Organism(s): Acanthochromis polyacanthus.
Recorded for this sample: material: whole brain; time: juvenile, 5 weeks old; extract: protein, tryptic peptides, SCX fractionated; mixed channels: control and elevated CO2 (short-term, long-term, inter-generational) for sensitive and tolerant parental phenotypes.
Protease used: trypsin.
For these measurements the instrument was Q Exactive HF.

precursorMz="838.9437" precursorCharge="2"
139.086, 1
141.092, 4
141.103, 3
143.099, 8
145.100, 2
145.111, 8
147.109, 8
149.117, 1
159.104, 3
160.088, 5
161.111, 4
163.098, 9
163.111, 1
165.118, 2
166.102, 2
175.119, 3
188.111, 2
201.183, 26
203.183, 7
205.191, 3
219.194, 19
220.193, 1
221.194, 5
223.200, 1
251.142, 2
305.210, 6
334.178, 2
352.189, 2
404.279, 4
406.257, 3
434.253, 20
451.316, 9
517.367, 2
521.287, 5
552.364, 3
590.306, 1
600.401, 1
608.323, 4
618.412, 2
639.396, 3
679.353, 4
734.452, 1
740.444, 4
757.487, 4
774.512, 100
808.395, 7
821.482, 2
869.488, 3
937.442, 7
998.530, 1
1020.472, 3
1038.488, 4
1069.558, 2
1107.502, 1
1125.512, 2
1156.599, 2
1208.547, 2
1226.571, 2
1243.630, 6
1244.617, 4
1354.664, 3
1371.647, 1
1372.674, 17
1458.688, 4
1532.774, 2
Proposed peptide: [iTRAQ8plex]-ESSAEETSTK[iTRAQ8plex] 99%
Calculated monoisotopic mass: 1675.8726 Da | Intensity explained: 27% | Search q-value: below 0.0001
Interpreted peaks: [(305.210, "whole tag"), (406.257, "a1+"), (434.253, "b1+"), (451.316, "y1+"), (521.287, "b2+"), (552.364, "y2+"), (590.306, "b3-H2O+"), (608.323, "b3+"), (639.396, "y3+"), (679.353, "b4+"), (740.444, "y4+"), (808.395, "b5+"), (869.488, "y5+"), (937.442, "b6+"), (998.530, "y6+"), (1020.472, "b7-H2O+"), (1038.488, "b7+"), (1069.558, "y7+"), (1107.502, "b8-H2O+"), (1125.512, "b8+"), (1156.599, "y8+"), (1208.547, "b9-H2O+"), (1226.571, "b9+"), (1243.630, "y9+")]